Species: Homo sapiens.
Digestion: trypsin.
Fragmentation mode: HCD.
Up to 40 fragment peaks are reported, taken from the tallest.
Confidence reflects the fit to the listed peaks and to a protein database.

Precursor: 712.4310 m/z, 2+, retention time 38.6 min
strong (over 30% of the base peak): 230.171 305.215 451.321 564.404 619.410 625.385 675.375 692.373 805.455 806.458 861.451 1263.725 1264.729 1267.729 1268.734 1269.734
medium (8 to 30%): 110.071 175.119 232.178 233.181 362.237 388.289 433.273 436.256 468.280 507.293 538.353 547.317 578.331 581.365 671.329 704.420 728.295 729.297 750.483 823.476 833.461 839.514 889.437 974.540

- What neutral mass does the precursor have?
  1422.847 Da, where the mass equals 2 times (m/z − 1.00728).

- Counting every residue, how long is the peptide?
  A total of 8 residues.

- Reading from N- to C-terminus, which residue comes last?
  K, that is, lysine.

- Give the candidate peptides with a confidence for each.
  (tmtpro)-MAANIPAK(tmtpro)
Confidence: 99%

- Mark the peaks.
  451.321 y_1
619.410 y_3
436.256 b_1
507.293 b_2
578.331 b_3
692.373 b_4
805.455 b_5
305.215 cleaved tag

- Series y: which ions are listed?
  y1 and y3.